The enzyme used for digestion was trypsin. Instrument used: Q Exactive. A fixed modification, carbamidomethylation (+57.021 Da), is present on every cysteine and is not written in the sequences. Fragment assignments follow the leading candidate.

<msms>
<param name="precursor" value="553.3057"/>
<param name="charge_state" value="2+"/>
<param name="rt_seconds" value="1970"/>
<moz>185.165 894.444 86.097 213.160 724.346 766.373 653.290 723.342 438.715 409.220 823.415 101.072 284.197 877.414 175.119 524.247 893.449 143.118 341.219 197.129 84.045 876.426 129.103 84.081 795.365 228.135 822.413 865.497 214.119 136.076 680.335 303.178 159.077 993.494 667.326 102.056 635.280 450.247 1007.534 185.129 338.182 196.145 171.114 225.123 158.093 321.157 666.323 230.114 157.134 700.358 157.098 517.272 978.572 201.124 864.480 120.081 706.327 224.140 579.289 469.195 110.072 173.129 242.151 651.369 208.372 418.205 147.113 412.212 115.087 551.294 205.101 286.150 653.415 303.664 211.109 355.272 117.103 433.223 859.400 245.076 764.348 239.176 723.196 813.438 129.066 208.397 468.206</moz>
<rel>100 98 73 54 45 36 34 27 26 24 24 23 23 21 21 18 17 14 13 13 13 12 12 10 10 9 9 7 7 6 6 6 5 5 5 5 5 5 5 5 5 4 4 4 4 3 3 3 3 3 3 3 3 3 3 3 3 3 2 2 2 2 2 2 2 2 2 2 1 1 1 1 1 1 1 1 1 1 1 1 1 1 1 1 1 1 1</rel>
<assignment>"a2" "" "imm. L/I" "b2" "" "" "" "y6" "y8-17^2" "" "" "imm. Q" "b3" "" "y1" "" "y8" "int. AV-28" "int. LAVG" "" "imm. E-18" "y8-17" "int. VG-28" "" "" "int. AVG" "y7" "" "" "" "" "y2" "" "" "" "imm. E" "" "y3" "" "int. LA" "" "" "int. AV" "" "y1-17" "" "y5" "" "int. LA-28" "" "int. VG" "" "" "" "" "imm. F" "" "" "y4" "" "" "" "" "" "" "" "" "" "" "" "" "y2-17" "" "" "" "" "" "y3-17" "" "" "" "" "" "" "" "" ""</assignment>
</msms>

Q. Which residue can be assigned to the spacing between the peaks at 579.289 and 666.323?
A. The interval measures 87.034 and matches serine (S), residue mass 87.032.

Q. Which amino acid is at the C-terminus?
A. R = arginine.

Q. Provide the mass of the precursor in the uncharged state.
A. By the relation M = (m/z − 1.00728) × 2, M is 1104.597 Da.

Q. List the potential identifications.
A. VLAVGSEFQR
Assignment confidence: near certain
Lower-ranked matches: none in contention
Likely interfering peptide: GGVVDYVDAGR, charge 2, m/z 554.28; its peaks: b3 214.119, y4 418.205, y5 517.272, y6 680.335, y7 795.365